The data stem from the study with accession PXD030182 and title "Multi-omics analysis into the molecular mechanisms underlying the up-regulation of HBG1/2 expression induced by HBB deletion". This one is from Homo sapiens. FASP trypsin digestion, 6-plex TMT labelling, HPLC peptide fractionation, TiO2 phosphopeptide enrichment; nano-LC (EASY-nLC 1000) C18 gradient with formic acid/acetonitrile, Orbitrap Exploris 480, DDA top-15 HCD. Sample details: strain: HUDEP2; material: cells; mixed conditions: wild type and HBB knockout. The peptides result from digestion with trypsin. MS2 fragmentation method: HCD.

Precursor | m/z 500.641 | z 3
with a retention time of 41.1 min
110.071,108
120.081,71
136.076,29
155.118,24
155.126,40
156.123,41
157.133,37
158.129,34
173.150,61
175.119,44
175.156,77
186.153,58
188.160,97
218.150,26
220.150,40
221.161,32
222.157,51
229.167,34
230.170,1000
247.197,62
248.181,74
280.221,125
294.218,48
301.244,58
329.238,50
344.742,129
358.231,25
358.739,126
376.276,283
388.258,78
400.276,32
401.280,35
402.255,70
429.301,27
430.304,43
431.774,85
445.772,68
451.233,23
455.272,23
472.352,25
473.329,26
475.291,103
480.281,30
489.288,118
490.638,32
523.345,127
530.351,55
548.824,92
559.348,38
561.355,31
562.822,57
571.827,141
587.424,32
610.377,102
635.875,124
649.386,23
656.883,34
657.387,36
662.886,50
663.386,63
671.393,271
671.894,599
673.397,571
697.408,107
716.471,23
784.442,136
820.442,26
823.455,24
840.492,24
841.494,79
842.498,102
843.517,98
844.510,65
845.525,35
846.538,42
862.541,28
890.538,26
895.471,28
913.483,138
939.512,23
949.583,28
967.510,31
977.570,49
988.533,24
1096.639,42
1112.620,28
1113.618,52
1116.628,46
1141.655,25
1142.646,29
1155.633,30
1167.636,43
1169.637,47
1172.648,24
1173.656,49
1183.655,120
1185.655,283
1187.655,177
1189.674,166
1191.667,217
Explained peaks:
imm. F: 120.081
tag ion: 230.170
b1++: 294.218
b2++: 358.739
y1+: 376.276
b3++: 402.255
b4++: 445.772
b5-H2O++: 480.281
b5++: 489.288
y2+: 523.345
b6++: 562.822
b1+: 587.424
y3+: 610.377
y4+: 697.408
b2+: 716.471
y5+: 784.442
a4+: 862.541
b4+: 890.538
y6-H2O+: 895.471
y6+: 913.483
b5+: 977.570
Suggested sequence: [TMT6plex]-K[TMT6plex]ESSSFK[TMT6plex] (99%)
PTMs: a TMT 6/10/11-plex tag on the N-terminus, a TMT 6/10/11-plex tag on K1 and a TMT 6/10/11-plex tag on K7 | Formula: C59[13C]12H117N12[15N]3O19 | Matched intensity: 31% | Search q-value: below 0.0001 | Species: Homo sapiens